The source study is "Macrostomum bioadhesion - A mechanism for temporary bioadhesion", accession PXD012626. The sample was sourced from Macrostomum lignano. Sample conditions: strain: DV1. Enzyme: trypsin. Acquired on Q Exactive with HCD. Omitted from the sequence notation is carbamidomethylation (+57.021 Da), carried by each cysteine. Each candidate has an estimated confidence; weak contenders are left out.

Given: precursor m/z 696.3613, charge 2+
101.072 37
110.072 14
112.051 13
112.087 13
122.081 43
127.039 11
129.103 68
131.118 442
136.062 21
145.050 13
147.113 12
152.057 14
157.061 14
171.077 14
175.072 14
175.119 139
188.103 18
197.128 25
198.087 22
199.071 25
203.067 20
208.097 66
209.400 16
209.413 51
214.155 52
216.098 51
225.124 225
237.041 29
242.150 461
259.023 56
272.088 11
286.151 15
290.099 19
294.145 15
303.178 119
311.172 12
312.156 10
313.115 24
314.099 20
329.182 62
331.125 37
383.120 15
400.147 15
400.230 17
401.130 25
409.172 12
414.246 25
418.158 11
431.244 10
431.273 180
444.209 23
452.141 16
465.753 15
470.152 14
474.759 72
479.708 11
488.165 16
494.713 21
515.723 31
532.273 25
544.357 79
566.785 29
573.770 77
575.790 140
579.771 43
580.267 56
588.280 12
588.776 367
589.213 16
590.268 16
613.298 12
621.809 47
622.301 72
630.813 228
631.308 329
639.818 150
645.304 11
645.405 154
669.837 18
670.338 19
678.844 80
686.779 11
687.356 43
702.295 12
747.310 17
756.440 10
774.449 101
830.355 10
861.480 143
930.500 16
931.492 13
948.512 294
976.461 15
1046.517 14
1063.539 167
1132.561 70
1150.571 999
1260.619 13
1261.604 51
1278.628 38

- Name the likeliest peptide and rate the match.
  IQSDSSETIKQR
Estimated probability: 0.99
Other possibilities: none

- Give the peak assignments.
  {"immonium Q": 101.072, "immonium R-NH3": 112.087, "internal SS-H2O": 157.061, "internal SS": 175.072, "y1+": 175.119, "internal QS-CO": 188.103, "internal QS-H2O": 198.087, "internal SD": 203.067, "a2+": 214.155, "internal QS": 216.098, "b2-NH3+": 225.124, "b2+": 242.150, "internal SDS-H2O": 272.088, "y2-NH3+": 286.151, "internal SDS": 290.099, "y2+": 303.178, "b3-H2O+": 311.172, "b3-NH3+": 312.156, "internal QSD-H2O": 313.115, "b3+": 329.182, "internal QSD": 331.125, "y3-NH3+": 414.246, "internal QSDS": 418.158, "y7++": 431.244, "y3+": 431.273, "b4+": 444.209, "y8-H2O++": 465.753, "y8++": 474.759, "y9++": 532.273, "y4+": 544.357, "y10-H2O++": 566.785, "y10++": 575.790, "y11-H2O++": 630.813, "y11-NH3++": 631.308, "y11++": 639.818, "y5+": 645.405, "precursor-H2O++": 687.356, "b7+": 747.310, "y6-H2O+": 756.440, "y6+": 774.449, "b8-H2O+": 830.355, "y7+": 861.480, "y8-H2O+": 930.500, "y8-NH3+": 931.492, "y8+": 948.512, "y9-NH3+": 1046.517, "y9+": 1063.539, "y10-H2O+": 1132.561, "y10+": 1150.571, "y11-H2O+": 1260.619, "y11-NH3+": 1261.604, "y11+": 1278.628}

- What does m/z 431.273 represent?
  It is y3+ at m/z 431.273: the last 3 residues (KQR), charge 1+.